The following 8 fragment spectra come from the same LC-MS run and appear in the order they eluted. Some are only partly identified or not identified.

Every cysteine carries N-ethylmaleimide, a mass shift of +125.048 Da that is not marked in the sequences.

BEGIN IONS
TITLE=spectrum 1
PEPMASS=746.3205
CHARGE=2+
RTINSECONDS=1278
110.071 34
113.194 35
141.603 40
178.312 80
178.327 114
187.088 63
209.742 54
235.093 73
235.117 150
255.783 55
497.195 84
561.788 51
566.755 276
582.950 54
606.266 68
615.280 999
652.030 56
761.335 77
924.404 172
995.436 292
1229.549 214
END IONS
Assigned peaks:
y6 761.335
y7 +Y 924.404
y8 +A 995.436
y9 2+ +H 566.755
y10 +P 1229.549
y10 2+ 615.280
b4 497.195
y10-H2O 2+ 606.266
a2 235.093
int. PH 235.117
imm H 110.071
Match: MMPHAYDEQQNK
Confidence: 0.90

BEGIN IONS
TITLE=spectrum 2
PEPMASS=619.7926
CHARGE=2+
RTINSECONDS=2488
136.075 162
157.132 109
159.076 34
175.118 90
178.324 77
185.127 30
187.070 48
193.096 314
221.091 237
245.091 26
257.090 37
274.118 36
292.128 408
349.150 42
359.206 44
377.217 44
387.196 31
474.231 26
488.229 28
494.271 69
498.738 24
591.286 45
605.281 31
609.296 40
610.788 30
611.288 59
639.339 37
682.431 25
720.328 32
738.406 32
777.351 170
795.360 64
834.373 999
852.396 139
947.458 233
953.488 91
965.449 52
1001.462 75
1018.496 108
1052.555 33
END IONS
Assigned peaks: none made
Match: no confident match

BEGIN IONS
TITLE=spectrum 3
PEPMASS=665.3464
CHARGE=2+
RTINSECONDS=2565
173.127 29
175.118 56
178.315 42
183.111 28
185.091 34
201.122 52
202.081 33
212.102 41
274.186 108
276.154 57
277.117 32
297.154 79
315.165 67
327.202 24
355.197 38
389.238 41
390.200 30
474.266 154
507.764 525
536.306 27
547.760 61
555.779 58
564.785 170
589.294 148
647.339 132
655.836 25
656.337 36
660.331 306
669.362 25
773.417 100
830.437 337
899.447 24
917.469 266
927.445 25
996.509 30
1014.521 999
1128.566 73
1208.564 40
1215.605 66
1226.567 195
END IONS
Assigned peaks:
y1 +R 175.118
y2 +V 274.186
y4 +AE 474.266
y5 +D 589.294
y6 +A 660.331
y7 +L 773.417
y8 +G 830.437
y9 +S 917.469
y10 +P 1014.521
y10 2+ 507.764
y11 +N 1128.566
y11 2+ 564.785
y12 +S 1215.605
b2 +LS 201.122
b3 +N 315.165
b7 669.362
y9-H2O 899.447
y10-H2O 996.509
y11-H2O 2+ 555.779
b2-H2O 183.111
b3-H2O 297.154
a2 173.127
precursor-H2O 2+ 655.836
precursor-NH3 2+ 656.337
int. PS 185.091
int. SN 202.081
int. NP 212.102
int. PSGL 355.197
Match: LSNPSGLADAEVR isolated at M+1
Confidence: 0.99

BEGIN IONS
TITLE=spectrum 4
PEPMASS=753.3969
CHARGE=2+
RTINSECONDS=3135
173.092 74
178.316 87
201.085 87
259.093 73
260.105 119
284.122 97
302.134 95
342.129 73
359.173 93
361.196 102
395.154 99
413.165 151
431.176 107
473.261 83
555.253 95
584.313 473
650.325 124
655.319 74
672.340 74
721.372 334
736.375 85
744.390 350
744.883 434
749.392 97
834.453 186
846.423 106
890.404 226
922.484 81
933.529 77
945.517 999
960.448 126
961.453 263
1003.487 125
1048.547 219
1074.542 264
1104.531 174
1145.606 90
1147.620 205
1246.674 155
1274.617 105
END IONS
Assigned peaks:
y5 584.313
y6 +H 721.372
y6 2+ 361.196
y7 +L 834.453
y8 +V 933.529
y9 +D 1048.547
y10 +V 1147.620
y11 +V 1246.674
b2 +QM 260.105
b3 +V 359.173
b6 +VDV 672.340
b8 +LH 922.484
b5-H2O 555.253
b6-NH3 655.319
precursor-H2O 2+ 744.390
precursor-NH3 2+ 744.883
Match: QMVVDVLHPTRPN
Confidence: 0.99

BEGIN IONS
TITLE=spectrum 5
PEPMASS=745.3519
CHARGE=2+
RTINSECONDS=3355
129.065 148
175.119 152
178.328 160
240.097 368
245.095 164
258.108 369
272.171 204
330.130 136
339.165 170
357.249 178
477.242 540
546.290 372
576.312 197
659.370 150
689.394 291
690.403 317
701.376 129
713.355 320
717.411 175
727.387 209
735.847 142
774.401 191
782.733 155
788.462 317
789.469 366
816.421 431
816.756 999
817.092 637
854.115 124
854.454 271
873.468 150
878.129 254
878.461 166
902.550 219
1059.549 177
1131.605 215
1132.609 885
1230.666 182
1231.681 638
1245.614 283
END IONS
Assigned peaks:
y6 546.290
y7 +L 659.370
y8 +D 774.401
y9 +V 873.468
y10 +W 1059.549
y12 +GE 1245.614
b2 +PM(ox) 245.095
precursor-CH4SO 2+ 713.355
Match: PM(ox)GEWVDLPGSTGK
Confidence: 0.85

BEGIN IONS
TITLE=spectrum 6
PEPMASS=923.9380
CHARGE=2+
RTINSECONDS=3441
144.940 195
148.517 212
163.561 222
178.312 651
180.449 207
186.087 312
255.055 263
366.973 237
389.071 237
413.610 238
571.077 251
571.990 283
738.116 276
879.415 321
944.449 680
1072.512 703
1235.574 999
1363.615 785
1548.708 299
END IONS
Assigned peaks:
y8 944.449
y9 +Q 1072.512
y10 +Y 1235.574
y11 +Q 1363.615
y13 +GQ 1548.708
b2 +AN 186.087
y15-H2O 2+ 879.415
Match: ANLGQQYQSTYEAFAR
Confidence: 0.90

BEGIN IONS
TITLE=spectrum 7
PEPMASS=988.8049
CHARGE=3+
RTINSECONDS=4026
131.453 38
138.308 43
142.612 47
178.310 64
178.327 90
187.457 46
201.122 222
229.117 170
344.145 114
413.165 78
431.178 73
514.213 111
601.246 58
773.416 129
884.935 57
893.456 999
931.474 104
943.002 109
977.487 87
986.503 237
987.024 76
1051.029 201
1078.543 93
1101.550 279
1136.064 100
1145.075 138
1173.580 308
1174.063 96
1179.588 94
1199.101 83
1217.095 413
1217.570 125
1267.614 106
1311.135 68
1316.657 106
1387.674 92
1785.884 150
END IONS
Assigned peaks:
y8 773.416
y10 +SA 931.474
y11 +F 1078.543
y12 +T 1179.588
y13 +H 1316.657
y14 +A 1387.674
y18 1785.884
y18 2+ 893.456
y19 2+ +V 943.002
y20 2+ +S 986.503
y21 2+ +E 1051.029
y22 2+ +T 1101.550
y23 2+ +S 1145.075
y24 2+ +G 1173.580
y25 2+ +S 1217.095
y26 2+ +T 1267.614
y27 2+ +S 1311.135
b2 +DL 229.117
b3 +D 344.145
b4 +S 431.178
y18-NH3 2+ 884.935
y20-H2O 2+ 977.487
y23-H2O 2+ 1136.064
b4-H2O 413.165
b5-H2O 514.213
b6-H2O 601.246
a2 201.122
Match: DLDSTSGSTESVPSTLAHTFSAPNTGVSAK
Confidence: 0.99

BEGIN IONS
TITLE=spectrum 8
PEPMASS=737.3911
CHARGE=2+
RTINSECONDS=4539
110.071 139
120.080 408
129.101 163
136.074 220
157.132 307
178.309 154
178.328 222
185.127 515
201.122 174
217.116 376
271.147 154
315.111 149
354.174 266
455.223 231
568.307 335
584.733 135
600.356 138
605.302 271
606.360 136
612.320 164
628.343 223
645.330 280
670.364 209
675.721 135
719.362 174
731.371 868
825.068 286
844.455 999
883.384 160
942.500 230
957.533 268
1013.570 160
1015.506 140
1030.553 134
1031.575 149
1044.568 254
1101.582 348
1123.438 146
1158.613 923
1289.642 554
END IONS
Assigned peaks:
y2 +PT 217.116
y3 +H 354.174
y4 +T 455.223
y5 +L 568.307
y6 +Y 731.371
y7 +L 844.455
y8 +I 957.533
y9 +S 1044.568
y10 +G 1101.582
y11 +G 1158.613
y12 +M 1289.642
y12 2+ 645.330
b2 +LA 185.127
b7-H2O 612.320
a2 157.132
int. SI 201.122
imm H 110.071
imm Y 136.074
Match: LAMGGSILYLTHPT
Confidence: 0.99

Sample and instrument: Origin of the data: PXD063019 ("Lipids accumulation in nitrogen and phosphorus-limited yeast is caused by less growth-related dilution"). Organisms in this study: Yarrowia lipolytica and Rhodotorula toruloides. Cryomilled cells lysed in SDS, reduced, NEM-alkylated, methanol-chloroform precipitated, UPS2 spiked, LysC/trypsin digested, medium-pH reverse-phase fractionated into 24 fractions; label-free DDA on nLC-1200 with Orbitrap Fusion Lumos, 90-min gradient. Sample details: strain: IFO0880; material: cells; method: label-free data-dependent acquisition, Orbitrap Fusion Lumos. The protein sample was treated with trypsin for digestion. Fragmentation = HCD.